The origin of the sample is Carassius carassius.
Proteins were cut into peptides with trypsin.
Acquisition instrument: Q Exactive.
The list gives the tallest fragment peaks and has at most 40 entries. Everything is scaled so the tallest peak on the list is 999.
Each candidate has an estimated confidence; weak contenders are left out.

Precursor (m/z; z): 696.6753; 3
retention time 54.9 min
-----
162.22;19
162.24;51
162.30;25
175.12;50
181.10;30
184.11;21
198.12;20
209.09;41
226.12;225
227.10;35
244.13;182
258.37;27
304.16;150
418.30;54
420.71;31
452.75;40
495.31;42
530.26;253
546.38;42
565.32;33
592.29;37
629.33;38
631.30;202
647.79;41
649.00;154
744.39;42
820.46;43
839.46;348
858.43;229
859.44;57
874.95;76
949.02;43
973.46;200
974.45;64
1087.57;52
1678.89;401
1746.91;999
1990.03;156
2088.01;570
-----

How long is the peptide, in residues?
The peptide is 17 residues long.

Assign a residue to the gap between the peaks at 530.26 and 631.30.
Taking the difference yields 101.04, in agreement with threonine (T), residue mass 101.05.

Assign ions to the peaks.
y1+ = 175.12; y2+ = 304.16; y4+ = 530.26; y5+ = 631.30; y6+ = 744.39; y7+ = 858.43; y8+ = 973.46; y10++ = 592.29; b2+ = 244.13; y15-H3PO4+ = 1746.91; b2-H2O+ = 226.12; b2-NH3+ = 227.10; b8-H3PO4++ = 452.75; precursor+ = 2088.01; int(PIRQ) = 495.31

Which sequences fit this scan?
DKS[Phospho]PIRQPIDNLTPEER (near certain, 99%)

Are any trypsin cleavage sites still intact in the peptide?
2 in total, after K2 and R6.

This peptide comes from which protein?
RNA-binding protein 39-like isoform X1 (LOC113111191, A0A6P6QH27, Carassius auratus), residues 132 to 148.